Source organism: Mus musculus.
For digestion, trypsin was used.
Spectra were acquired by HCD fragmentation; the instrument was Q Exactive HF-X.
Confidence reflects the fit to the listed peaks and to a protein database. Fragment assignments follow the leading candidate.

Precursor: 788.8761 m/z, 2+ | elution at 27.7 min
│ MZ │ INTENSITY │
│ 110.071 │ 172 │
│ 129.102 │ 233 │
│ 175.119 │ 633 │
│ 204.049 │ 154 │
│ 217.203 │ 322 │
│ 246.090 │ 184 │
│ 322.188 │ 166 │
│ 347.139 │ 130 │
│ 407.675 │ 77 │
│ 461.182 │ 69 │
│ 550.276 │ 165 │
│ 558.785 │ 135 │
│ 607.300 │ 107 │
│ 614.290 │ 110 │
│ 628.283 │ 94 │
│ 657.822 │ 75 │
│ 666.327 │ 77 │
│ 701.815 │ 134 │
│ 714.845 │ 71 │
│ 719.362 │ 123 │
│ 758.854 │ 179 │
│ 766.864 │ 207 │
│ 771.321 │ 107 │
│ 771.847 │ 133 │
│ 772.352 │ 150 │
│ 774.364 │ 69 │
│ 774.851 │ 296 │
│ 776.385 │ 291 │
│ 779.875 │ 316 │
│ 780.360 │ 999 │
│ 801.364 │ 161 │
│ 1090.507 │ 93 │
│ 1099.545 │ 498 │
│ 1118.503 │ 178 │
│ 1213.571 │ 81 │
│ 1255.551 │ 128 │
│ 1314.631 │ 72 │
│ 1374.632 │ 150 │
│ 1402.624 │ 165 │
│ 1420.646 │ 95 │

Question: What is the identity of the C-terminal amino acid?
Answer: Arginine (R).

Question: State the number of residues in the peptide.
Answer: 13 residues in total.

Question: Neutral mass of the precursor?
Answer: With 1.00728 as the proton mass, (m/z − 1.00728) × 2 = 1575.738 Da.

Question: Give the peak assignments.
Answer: 175.12 (y1 +R); 322.19 (y2 +F); 719.36 (y5 +PYH); 776.39 (y6 +G); 558.79 (y9^2 +PSR); 666.33 (y11^2 +TN); 246.09 (b2 +MN); 347.14 (b3 +T); 461.18 (b4 +N); 801.36 (b7 +PSR); 1118.50 (b10 +GPY); 1255.55 (b11 +H); 628.28 (b11^2); 1402.62 (b12 +F); 701.82 (b12^2); 1099.55 (y9-NH3); 550.28 (y9-NH3^2); 1213.57 (y10-NH3); 607.30 (y10-NH3^2); 1314.63 (y11-NH3); 657.82 (y11-NH3^2); 714.85 (y12-NH3^2); 1090.51 (a10); 1374.63 (a12); 779.88 (precursor-H2O^2); 780.36 (precursor-NH3^2); 110.07 (imm H)

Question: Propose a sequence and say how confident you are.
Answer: MNTNPSRGPYHFR
Probability correct: 99%

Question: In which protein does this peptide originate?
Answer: Large ribosomal subunit protein uL13 (Rpl13a, P19253), residues 62 to 74; number of other genes with the same peptide: 1.

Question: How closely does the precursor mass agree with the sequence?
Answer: Against the calculated m/z of 788.8755, the error is +0.7 ppm.